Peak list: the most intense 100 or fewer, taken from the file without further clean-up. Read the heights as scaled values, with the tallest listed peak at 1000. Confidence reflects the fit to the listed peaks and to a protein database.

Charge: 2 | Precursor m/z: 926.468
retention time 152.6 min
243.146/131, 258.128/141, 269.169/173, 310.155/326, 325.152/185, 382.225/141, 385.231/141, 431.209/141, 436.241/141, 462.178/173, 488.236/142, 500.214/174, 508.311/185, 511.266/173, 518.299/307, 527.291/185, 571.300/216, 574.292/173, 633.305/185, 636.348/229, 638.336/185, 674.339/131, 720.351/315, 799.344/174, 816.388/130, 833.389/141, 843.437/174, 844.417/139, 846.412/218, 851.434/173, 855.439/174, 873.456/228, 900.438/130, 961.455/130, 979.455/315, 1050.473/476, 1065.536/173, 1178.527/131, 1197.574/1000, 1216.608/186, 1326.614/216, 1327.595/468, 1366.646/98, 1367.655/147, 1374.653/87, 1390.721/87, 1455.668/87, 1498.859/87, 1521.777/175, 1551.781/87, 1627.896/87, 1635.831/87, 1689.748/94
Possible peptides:
  VALNKEFAQMSDELTR - 90%
Modified residues: none
Molecular formula: C79H130N22O27S
Monoisotopic mass: 1850.9196 Da
Bond coverage: 6 of 15
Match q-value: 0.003
Labelled peaks: 518.299 y4, 720.351 y6, 979.455 y8, 1050.473 y9, 1197.574 y10, 1326.614 y11, 833.389 y7-H2O, 961.455 y8-H2O

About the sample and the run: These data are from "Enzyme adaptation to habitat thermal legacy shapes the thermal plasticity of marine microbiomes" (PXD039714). Sample details: organism: marine sediment microbial community; material: marine sediment proteome. Protein digestion was performed with trypsin. The peptides were measured on TripleTOF 5600.